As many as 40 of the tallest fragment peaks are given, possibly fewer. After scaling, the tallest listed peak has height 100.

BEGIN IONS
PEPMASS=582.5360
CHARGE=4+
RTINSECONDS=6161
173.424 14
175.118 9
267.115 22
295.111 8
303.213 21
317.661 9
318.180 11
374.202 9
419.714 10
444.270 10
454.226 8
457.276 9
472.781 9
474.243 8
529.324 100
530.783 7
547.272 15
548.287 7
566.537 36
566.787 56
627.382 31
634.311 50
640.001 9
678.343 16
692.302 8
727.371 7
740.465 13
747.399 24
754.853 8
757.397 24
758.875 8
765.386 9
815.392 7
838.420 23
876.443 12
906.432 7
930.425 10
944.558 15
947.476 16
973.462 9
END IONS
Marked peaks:
566.787 → precursor-CH4SO++++ isotope
634.311 → y5
566.537 → precursor-CH4SO++++
747.399 → y6
757.397 → y13++
267.115 → a2
303.213 → y2
678.343 → y17+++
947.476 → y8
876.443 → y7
640.001 → y16+++
374.202 → y6++
175.118 → y1
317.661 → y5++
295.111 → b2
454.226 → internal-PNIE
474.243 → y8++
530.783 → y9++
727.371 → y18+++
Best match: M(ox)FDFEKPNIEIAEISEDKR
Probability: 0.99
Next best: none
PTMs: oxidation on M1
Elemental formula: C102H159N25O35S
Calculated mass: 2326.1151 Da
Error: -0.1 ppm
Explained intensity: 51%
Bonds covered: 11 of 18
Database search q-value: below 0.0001
Protein match: DNA-directed RNA polymerase subunit alpha (rpoA, A0A3E2V8E9)
Residues: 1-19
Taxon: Enterocloster citroniae
Measured neutral mass: 2326.115 Da
Residues the ladder does not order: F4-K6, P7-E10, S15-D17

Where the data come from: The sample: material: cell lysate; treatment: vehicle (DMSO); time: 4 h. The peptides result from digestion with trypsin. The measurements were made on Orbitrap Fusion.